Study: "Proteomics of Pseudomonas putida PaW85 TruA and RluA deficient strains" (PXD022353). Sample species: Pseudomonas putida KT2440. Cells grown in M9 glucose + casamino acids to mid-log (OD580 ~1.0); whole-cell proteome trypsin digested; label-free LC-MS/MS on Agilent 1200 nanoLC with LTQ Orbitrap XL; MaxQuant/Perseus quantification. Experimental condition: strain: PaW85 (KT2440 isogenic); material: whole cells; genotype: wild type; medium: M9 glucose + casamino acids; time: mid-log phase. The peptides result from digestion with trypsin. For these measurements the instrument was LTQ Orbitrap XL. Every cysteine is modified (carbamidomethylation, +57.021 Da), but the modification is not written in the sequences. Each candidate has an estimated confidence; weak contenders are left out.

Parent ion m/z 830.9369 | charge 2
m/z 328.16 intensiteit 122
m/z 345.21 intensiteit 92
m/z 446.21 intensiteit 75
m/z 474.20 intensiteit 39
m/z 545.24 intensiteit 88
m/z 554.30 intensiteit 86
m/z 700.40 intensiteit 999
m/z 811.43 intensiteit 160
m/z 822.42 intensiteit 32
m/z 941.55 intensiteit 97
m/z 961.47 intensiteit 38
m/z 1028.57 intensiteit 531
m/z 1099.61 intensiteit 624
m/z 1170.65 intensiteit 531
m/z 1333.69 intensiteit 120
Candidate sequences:
1. VGGNYAASLQPGAEAKK, probable
Chemical formula: C72H117N21O24; Calculated monoisotopic mass: 1659.8580 Da; Precursor error: +0.7 ppm; Intensity explained: 93%; Neutral mass: 1659.859 Da; Stretches of unproven order: V1-N4, L9-Q10, P11-K17
Fragment matches:
m/z 328.16 intensiteit 122 <b4>
m/z 345.21 intensiteit 92 <?>
m/z 446.21 intensiteit 75 <?>
m/z 474.20 intensiteit 39 <b5-NH3>
m/z 545.24 intensiteit 88 <b6-NH3>
m/z 554.30 intensiteit 86 <?>
m/z 700.40 intensiteit 999 <y7>
m/z 811.43 intensiteit 160 <y8-NH3>
m/z 822.42 intensiteit 32 <prec-NH3 2+>
m/z 941.55 intensiteit 97 <y9>
m/z 961.47 intensiteit 38 <b10>
m/z 1028.57 intensiteit 531 <y10>
m/z 1099.61 intensiteit 624 <y11>
m/z 1170.65 intensiteit 531 <y12>
m/z 1333.69 intensiteit 120 <y13>